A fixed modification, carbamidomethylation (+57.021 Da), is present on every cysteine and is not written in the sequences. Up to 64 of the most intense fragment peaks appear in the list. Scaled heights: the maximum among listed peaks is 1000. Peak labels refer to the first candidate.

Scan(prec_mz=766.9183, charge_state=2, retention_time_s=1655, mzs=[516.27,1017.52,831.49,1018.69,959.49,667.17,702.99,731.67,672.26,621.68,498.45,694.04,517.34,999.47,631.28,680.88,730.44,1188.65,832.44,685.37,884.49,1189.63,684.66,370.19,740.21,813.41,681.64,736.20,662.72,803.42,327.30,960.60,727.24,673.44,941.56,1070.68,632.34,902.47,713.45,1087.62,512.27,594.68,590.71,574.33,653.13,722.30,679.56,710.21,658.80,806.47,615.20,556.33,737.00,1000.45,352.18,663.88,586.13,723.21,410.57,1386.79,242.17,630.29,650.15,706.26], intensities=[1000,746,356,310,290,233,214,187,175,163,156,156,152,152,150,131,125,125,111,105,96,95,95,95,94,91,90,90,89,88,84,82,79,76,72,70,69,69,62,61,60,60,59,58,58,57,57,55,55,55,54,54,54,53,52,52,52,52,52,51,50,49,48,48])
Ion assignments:
m/z 327.30: b4-H2O
m/z 516.27: y5
m/z 517.34: y5 13C
m/z 556.33: b6-H2O
m/z 574.33: b6
m/z 631.28: y6
m/z 632.34: y6 13C
m/z 680.88: y13²⁺
m/z 685.37: b7-NH3
m/z 694.04: b14²⁺
m/z 713.45: y7-NH3
m/z 730.44: y7
m/z 731.67: y14²⁺
m/z 803.42: b8
m/z 813.41: y8-H2O
m/z 831.49: y8
m/z 832.44: y8 13C
m/z 884.49: b9-H2O
m/z 902.47: b9
m/z 941.56: y9-H2O
m/z 959.49: y9
m/z 960.60: y9 13C
m/z 999.47: b10-H2O
m/z 1017.52: b10
m/z 1018.69: b10 13C
m/z 1070.68: y10-NH3
m/z 1087.62: y10
m/z 1188.65: y11
m/z 1189.63: y11 13C
m/z 1386.79: b14
Putative peptide: ATTATQKTVDGPSKK (confidence 99%)
Calculated mass: 1531.8206 Da | Cleavages seen: 10 of 14 | Observed mass: 1531.822 Da | Peptide ends: one end was not made by the enzyme

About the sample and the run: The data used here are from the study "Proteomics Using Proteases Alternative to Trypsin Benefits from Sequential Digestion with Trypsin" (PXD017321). Sample source (organism): Schizosaccharomyces pombe OY26. The sample: strain: oy26; material: whole cell lysate; extract: in-gel digest with AspN. The sample was digested using Asp-N. These are CID spectra acquired on LTQ Orbitrap Elite. Fragment tolerance: 0.5 m/z.